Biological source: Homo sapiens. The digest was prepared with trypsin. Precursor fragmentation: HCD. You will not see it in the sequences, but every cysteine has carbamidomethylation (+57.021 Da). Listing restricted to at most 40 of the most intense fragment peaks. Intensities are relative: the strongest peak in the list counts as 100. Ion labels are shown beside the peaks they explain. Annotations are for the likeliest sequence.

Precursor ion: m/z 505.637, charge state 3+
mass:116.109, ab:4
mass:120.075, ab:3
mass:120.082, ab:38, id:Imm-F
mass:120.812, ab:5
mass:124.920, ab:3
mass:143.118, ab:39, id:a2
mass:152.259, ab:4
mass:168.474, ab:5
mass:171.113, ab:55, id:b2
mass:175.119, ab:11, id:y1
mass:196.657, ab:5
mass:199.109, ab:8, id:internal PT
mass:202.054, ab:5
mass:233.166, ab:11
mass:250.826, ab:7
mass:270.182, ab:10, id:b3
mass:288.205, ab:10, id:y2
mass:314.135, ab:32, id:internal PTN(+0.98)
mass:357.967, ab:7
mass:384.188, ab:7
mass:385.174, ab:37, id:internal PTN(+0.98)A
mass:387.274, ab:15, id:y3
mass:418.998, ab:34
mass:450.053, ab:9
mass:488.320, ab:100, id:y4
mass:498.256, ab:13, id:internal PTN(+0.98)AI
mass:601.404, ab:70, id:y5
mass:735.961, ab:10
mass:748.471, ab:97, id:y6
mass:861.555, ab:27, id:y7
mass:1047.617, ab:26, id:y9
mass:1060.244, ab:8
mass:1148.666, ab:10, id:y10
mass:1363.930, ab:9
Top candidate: GLVPTN(+0.98)AIFITVLR (99%)
PTMs: deamidation on N6 | Calculated mass: 1513.8868 Da | Intensity explained: 81% | Bonds covered: 11 of 13 | From protein: Galactosylceramide sulfotransferase (GAL3ST1, Q99999) | Protein's organism: Homo sapiens | Observed mass: 1513.889 Da | Order not fixed by the main ion series: G1-L2, N6-A7